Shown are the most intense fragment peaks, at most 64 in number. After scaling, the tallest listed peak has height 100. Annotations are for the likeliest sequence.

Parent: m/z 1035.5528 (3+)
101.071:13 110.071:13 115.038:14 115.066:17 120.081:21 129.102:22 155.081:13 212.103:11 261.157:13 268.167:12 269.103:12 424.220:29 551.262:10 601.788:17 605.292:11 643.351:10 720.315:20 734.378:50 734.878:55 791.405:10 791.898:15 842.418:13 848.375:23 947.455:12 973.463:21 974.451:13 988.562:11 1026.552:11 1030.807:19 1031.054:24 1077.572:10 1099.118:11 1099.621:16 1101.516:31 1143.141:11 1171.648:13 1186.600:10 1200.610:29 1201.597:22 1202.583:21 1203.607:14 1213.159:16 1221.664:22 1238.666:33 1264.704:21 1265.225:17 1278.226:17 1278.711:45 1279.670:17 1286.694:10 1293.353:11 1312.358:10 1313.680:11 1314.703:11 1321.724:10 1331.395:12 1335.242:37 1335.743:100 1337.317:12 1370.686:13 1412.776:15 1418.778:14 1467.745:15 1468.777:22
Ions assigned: 101.071 (imm. Q); 110.071 (imm. H); 115.066 (y2-NH3++); 269.103 (b2); 1077.572 (y22++); 1171.648 (b24-H2O++); 1186.600 (y11); 1203.607 (b13-H2O); 1221.664 (b13); 1314.703 (y12); 1418.778 (y29++)
Possible sequences:
1. HMVTNALLAAAAGWAAGLAKEQIASGLNQAR [60%]
Likely also present: FVNGLRVTTPEAISIVERTLSGTINPGLVQMFRDYGGK (4+, m/z 1034.81): 261.157 (y3); 424.220 (y4); 1101.516 (y9); 1370.686 (y12)

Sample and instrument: This one is from Akkermansia muciniphila ATCC BAA-835. Conditions of this sample: strain: MucT (ATCC BAA-835); material: cells; medium: basal medium; treatment: vehicle control; time: 12 h. The digesting enzyme was trypsin. Spectra were acquired by HCD fragmentation; the instrument was Orbitrap Exploris 480.